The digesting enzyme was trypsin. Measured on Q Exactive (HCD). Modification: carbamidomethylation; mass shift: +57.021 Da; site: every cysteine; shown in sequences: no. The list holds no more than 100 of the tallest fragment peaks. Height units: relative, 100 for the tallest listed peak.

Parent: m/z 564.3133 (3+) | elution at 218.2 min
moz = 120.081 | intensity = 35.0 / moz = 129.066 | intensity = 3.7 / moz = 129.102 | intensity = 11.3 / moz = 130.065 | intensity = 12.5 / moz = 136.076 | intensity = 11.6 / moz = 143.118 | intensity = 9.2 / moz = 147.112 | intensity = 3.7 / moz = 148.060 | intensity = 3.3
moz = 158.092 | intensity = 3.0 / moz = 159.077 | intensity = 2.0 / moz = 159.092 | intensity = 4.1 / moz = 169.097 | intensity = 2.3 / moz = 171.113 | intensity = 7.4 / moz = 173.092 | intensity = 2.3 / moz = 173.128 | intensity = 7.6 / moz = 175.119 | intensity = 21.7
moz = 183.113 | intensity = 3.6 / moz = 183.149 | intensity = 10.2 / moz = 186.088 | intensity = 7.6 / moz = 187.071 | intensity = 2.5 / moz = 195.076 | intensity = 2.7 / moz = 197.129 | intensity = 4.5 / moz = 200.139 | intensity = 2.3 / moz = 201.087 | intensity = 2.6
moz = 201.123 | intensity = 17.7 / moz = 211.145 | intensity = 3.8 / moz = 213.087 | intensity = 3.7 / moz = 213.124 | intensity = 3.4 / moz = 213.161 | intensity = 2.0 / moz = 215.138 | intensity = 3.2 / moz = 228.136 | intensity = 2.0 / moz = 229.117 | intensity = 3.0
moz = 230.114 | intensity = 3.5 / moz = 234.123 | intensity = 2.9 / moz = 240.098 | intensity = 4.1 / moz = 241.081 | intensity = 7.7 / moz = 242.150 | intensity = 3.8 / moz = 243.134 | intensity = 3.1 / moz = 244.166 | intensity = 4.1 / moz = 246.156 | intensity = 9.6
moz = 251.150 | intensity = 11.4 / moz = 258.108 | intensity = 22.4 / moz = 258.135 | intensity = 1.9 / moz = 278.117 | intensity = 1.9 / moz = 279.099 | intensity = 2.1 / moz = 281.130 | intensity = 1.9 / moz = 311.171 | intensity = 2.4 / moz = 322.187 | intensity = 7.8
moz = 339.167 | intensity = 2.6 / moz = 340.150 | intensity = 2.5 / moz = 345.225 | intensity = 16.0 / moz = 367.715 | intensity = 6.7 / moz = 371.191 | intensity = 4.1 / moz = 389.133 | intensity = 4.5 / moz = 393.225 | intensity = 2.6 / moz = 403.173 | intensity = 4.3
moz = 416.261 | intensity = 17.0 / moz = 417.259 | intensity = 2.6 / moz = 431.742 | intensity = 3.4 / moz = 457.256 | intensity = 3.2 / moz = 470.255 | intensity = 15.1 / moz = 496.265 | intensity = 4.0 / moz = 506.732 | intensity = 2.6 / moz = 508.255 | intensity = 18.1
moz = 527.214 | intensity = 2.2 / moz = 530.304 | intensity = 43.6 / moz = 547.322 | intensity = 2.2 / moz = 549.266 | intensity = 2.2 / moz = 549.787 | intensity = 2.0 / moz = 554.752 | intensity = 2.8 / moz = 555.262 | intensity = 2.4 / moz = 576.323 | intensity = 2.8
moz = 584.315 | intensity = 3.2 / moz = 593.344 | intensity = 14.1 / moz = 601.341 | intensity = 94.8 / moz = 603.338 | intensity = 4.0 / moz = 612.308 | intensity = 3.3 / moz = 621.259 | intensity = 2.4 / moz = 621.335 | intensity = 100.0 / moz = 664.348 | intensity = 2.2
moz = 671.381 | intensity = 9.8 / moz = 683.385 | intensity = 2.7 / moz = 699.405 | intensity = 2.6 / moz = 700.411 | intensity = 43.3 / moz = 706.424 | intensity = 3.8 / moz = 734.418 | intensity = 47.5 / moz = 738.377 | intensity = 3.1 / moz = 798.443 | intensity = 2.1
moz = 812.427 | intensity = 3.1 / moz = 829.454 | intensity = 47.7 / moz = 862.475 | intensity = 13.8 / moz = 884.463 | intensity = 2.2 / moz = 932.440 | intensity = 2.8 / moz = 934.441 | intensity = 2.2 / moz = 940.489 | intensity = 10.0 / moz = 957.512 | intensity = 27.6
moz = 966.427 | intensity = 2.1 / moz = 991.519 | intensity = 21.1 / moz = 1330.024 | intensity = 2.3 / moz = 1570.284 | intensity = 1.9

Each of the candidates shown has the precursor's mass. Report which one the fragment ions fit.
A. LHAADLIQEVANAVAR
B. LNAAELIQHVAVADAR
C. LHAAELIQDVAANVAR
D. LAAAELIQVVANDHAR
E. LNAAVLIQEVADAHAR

Answer: A (LHAADLIQEVANAVAR). Number of matched b and y ions: 21 for A, 3 for B, 11 for C, 2 for D and 3 for E.

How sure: secure, 99%
Peak identities: 175.119 is y1 +R, 246.156 is y2 +A, 345.225 is y3 +V, 416.261 is y4 +A, 530.304 is y5 +N, 601.341 is y6 +A, 700.411 is y7 +V, 829.454 is y8 +E, 957.512 is y9 +Q, 457.256 is y13+++, 251.150 is b2 +LH, 322.187 is b3 +A, 393.225 is b4 +A, 508.255 is b5 +D, 621.335 is b6 +L, 311.171 is b6++, 734.418 is b7 +I, 367.715 is b7++, 862.475 is b8 +Q, 431.742 is b8++, 991.519 is b9 +E, 496.265 is b9++, 158.092 is y1-NH3, 584.315 is y6-NH3, 683.385 is y7-NH3, 812.427 is y8-NH3, 940.489 is y9-NH3, 470.255 is y9-H2O++, 593.344 is a6, 706.424 is a7, 143.118 is internal-VA-CO, 159.077 is internal-AD-CO, 171.113 is internal-VA, 186.088 is internal-AN, 187.071 is internal-AD, 201.123 is internal-DL-CO, 229.117 is internal-DL, 230.114 is internal-QE-CO, 240.098 is internal-QE-H2O, 242.150 is internal-IQ, 258.108 is internal-QE, 371.191 is internal-IQE